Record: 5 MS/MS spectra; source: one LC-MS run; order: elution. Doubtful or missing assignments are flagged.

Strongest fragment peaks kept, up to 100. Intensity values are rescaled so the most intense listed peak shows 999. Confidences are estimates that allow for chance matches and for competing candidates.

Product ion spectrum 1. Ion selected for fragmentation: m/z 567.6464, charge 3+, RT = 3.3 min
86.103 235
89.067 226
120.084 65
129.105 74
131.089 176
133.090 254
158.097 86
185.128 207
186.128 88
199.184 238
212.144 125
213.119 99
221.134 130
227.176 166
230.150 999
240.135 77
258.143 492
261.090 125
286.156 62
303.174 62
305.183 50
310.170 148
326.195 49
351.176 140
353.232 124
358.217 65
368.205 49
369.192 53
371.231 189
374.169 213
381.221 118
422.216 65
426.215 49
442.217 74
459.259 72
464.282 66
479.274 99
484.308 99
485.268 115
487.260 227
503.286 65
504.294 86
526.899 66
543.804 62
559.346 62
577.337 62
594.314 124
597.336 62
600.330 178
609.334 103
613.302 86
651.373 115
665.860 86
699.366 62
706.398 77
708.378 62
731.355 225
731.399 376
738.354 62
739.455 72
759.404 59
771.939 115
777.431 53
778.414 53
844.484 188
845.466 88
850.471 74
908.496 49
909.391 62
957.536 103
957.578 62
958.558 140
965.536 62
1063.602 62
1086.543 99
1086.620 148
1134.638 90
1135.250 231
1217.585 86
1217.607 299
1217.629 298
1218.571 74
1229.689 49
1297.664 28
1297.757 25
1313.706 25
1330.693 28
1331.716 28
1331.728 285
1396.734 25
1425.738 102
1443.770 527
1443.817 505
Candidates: {"(cam)-TVIIMELIHNVAYK": "80%", "none of these": "20%"}
Interpreted peaks:
| m/z | ion |
|---|---|
| 310.170 | y2+ |
| 594.314 | y5+ |
| 844.484 | y7+ |
| 957.536 | y8+ |
| 479.274 | y8++ |
| 543.804 | y9++ |
| 1217.629 | y10+ |
| 1330.693 | y11+ |
| 665.860 | y11++ |
| 1443.817 | y12+ |
| 771.939 | y13++ |
| 258.143 | b2+ |
| 371.231 | b3+ |
| 484.308 | b4+ |
| 1313.706 | y11-NH3+ |
| 240.135 | b2-H2O+ |
| 597.336 | b5-H2O+ |
| 230.150 | a2+ |
| 351.176 | internal HNV |
| 374.169 | internal IME |
| 422.216 | internal HNVA |

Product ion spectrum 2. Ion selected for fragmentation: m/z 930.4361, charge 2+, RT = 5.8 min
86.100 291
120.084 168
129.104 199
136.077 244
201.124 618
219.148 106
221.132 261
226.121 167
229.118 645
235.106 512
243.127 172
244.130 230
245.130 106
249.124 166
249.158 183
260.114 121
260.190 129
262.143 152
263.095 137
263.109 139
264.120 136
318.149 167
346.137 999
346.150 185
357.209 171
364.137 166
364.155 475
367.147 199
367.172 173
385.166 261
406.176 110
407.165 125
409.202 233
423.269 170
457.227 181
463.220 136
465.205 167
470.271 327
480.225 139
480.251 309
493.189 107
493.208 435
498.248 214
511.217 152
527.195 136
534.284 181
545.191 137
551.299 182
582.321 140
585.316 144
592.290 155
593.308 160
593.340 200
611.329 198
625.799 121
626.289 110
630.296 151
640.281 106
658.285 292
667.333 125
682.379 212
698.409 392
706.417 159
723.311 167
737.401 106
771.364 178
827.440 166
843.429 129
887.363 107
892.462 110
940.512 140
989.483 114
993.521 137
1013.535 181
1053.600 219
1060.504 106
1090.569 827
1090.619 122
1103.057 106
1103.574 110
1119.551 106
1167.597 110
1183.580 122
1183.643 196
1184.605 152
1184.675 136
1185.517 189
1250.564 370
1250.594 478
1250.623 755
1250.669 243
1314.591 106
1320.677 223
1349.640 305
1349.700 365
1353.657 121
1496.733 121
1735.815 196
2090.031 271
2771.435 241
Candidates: {"DFTFVC(cam)PTE(cam)IIAFDK": "85%", "none of these": "15%"}
Theoretical neutral mass: 1858.8811 Da
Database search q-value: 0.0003
Source protein: Alkyl hydroperoxide reductase C (ahpC, P21762)
Species: Helicobacter pylori
Order not shown by the fragments: D1-T3, D14-K15
Interpreted peaks:
| m/z | ion |
|---|---|
| 262.143 | y2+ |
| 409.202 | y3+ |
| 480.251 | y4+ |
| 593.340 | y5+ |
| 706.417 | y6+ |
| 892.462 | y7+ |
| 993.521 | y8+ |
| 1090.569 | y9+ |
| 1250.623 | y10+ |
| 625.799 | y10++ |
| 1349.700 | y11+ |
| 1496.733 | y12+ |
| 364.155 | b3+ |
| 511.217 | b4+ |
| 129.104 | y1-H2O+ |
| 244.130 | y2-H2O+ |
| 463.220 | y4-NH3+ |
| 346.137 | b3-H2O+ |
| 493.208 | b4-H2O+ |
| 235.106 | a2+ |
| 682.379 | internal PTE(cam)IIA |

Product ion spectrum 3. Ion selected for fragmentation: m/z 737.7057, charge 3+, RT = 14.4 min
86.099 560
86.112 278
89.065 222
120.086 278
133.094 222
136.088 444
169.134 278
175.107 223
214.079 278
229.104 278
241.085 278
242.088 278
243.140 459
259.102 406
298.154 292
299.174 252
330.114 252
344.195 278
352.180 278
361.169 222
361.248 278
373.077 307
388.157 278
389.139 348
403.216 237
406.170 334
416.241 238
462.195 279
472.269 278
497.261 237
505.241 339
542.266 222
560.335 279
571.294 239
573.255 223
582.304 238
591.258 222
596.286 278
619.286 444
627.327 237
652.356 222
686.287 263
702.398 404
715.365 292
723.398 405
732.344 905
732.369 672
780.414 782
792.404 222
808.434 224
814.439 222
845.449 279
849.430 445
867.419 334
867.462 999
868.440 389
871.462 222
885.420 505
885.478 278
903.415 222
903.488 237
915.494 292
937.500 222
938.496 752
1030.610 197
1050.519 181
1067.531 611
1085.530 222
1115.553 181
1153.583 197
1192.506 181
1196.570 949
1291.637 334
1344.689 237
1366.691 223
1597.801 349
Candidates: {"(cam)-NSFVNLLGLEEASGYAQTLK": "65%", "none of these": "35%"}
Interpreted peaks:
| m/z | ion |
|---|---|
| 361.248 | y3+ |
| 560.335 | y5+ |
| 723.398 | y6+ |
| 780.414 | y7+ |
| 867.462 | y8+ |
| 938.496 | y9+ |
| 1067.531 | y10+ |
| 1196.570 | y11+ |
| 1366.691 | y13+ |
| 903.488 | y17++ |
| 259.102 | b2+ |
| 406.170 | b3+ |
| 505.241 | b4+ |
| 619.286 | b5+ |
| 732.369 | b6+ |
| 845.449 | b7+ |
| 1344.689 | b12+ |
| 472.269 | y4-NH3+ |
| 849.430 | y8-H2O+ |
| 1050.519 | y10-NH3+ |
| 1291.637 | y12-H2O+ |
| 388.157 | b3-H2O+ |
| 389.139 | b3-NH3+ |
| 86.099 | immonium L/I |

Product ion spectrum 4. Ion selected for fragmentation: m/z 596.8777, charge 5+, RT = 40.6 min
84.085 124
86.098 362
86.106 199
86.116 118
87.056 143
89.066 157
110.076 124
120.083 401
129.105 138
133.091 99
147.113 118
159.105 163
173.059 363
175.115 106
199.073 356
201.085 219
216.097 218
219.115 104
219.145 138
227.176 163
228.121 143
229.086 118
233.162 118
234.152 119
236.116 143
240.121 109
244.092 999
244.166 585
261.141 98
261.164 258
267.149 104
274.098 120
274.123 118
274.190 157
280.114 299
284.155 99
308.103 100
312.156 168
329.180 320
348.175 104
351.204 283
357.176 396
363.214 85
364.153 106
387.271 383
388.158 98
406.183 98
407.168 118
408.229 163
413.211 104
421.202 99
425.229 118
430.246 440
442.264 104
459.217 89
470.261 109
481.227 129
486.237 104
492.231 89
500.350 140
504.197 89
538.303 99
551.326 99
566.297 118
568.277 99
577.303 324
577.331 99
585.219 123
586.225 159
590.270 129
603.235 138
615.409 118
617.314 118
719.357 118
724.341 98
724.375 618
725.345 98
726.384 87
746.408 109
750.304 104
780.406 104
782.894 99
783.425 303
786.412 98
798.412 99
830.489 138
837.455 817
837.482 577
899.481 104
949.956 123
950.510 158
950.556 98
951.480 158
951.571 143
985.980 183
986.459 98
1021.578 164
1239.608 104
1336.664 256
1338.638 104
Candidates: {"(cam)-DTGGSQFFLC(cam)FVDLPHLDGEHTVFGK": "30%", "none of these": "70%"}
Interpreted peaks:
| m/z | ion |
|---|---|
| 147.113 | y1+ |
| 351.204 | y3+ |
| 551.326 | y5+ |
| 1239.608 | y11+ |
| 1336.664 | y12+ |
| 782.894 | y14++ |
| 985.980 | y17++ |
| 173.059 | b1+ |
| 274.098 | b2+ |
| 603.235 | b6+ |
| 750.304 | b7+ |
| 486.237 | y9-H2O++ |
| 585.219 | b6-H2O+ |
| 86.098 | immonium L/I |
| 120.083 | immonium F |

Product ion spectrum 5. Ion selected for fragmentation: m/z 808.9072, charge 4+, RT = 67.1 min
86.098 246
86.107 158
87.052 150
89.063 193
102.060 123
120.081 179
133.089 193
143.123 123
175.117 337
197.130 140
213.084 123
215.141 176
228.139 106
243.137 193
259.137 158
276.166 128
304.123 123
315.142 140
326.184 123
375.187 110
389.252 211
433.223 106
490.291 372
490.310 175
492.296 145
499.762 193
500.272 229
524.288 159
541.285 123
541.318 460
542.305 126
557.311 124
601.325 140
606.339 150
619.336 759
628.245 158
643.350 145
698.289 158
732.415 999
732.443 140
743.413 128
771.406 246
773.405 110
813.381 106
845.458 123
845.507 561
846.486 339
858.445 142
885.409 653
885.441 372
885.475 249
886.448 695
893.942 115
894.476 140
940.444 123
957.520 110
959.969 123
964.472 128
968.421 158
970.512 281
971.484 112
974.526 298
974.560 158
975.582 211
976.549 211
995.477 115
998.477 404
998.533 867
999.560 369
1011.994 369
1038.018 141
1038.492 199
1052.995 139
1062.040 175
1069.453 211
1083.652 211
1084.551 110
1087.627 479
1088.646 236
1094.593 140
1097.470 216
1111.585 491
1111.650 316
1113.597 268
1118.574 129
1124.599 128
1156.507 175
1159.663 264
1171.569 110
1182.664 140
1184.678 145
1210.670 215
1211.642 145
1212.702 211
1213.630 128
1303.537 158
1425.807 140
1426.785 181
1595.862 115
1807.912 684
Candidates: {"RLGVDTENLLVSQPDTGEQALEILETITR plus a sodium ion in place of a proton (+21.982 Da), site not determined": "90%"}
Source protein: Protein RecA (recA, P42445)
Species: Helicobacter pylori
Interpreted peaks:
| m/z | ion |
|---|---|
| 175.117 | y1+ |
| 276.166 | y2+ |
| 389.252 | y3+ |
| 490.291 | y4+ |
| 619.336 | y5+ |
| 732.415 | y6+ |
| 845.507 | y7+ |
| 974.560 | y8+ |
| 1087.627 | y9+ |
| 1807.912 | y16+ |
| 1011.994 | y18++ |
| 541.318 | b5+ |
| 771.406 | b7+ |
| 885.441 | b8+ |
| 998.533 | b9+ |
| 499.762 | b9++ |
| 1210.670 | b11+ |
| 1038.018 | b19++ |
| 259.137 | y2-NH3+ |
| 601.325 | y5-H2O+ |
| 957.520 | y8-NH3+ |
| 959.969 | y17-NH3++ |
| 524.288 | b5-NH3+ |
| 1094.593 | b10-NH3+ |
| 86.098 | immonium L/I |

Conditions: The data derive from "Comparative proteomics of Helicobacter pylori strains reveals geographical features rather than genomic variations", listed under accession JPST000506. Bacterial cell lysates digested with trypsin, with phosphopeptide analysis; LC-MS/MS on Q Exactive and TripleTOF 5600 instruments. Experimental condition: organism: Helicobacter pylori. Digestion was done with trypsin.